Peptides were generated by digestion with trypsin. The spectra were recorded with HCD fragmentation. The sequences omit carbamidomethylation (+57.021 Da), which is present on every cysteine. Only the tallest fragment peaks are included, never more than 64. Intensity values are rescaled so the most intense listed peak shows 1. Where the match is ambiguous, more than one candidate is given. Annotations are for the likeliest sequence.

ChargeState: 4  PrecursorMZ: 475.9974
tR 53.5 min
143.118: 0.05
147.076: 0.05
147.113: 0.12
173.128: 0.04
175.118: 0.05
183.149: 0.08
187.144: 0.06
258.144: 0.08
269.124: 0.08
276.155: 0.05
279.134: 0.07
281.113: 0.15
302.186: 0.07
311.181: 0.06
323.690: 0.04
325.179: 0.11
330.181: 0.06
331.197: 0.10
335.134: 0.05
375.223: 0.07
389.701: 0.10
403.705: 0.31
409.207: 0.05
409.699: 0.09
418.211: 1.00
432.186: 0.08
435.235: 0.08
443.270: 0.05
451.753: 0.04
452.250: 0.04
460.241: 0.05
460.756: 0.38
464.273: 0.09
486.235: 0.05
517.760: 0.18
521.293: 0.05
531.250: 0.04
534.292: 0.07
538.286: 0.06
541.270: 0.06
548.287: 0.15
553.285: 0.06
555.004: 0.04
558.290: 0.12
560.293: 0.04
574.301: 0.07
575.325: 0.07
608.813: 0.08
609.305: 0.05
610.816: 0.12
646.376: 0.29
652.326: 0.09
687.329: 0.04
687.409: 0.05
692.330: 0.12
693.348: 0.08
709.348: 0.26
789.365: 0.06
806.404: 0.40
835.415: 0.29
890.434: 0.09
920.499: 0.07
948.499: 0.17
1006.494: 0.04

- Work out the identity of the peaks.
  y1 at 147.11, y2-H2O at 258.14, internal-PGN at 269.12, y2 at 276.16, b6^2 at 325.18, internal-GNY at 335.13, y3 at 375.22, b7^2 at 389.70, y7^2 at 403.71, b8-H2O^2 at 409.21, b8-NH3^2 at 409.70, b8^2 at 418.21, internal-PGNY at 432.19, b4 at 464.27, b5 at 521.29, y4 at 538.29, b10^2 at 548.29, y10-H2O^2 at 553.29, y5 at 652.33, y6-NH3 at 692.33, y6 at 709.35, y7 at 806.40, b8 at 835.42, a9 at 920.50, b9 at 948.50

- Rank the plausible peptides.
  - GRLHGQEGLFPGNYVEK | 0.99

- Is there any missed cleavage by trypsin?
  1, located after R2.